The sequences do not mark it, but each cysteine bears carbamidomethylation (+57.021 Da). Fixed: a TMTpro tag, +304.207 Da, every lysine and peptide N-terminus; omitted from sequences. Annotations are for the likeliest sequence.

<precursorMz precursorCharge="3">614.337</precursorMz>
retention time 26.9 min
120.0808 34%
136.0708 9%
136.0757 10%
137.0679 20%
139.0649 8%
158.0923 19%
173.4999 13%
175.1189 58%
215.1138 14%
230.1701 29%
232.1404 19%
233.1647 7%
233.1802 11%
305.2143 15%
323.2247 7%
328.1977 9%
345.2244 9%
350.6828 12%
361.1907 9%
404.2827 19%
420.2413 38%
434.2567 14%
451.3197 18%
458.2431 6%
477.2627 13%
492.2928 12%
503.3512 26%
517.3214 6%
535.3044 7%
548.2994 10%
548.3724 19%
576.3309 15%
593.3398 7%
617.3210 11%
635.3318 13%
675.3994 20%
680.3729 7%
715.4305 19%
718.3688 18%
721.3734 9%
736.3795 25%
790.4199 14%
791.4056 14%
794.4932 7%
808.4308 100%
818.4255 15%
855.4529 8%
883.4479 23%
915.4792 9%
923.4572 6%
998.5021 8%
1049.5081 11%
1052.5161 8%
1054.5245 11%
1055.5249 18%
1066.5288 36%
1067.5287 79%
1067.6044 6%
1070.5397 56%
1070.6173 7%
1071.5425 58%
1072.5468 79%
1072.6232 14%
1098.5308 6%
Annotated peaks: 175.1189 -> y_1, 721.3734 -> y_6, 361.1907 -> y_6(2+), 818.4255 -> y_7, 915.4792 -> y_8, 458.2431 -> y_8(2+), 404.2827 -> b_1, 503.3512 -> b_2, 715.4305 -> b_4, 158.0923 -> y_1-NH3, 305.2143 -> cleaved tag
Hits:
- VVPDPNPPPPQSHR | very high
Mods: only the fixed ones; Calculated monoisotopic mass: 1839.9916 Da; Explained intensity: 16%; Protein match: ERBB receptor feedback inhibitor 1 (Errfi1, P05432); Protein's organism: Rattus norvegicus

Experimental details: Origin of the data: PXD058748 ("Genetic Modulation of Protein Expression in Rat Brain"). Species sampled: Rattus norvegicus. Sample conditions: material: whole brain. Peptides were produced with trypsin as the protease. How were the spectra acquired? On Orbitrap Fusion, using HCD.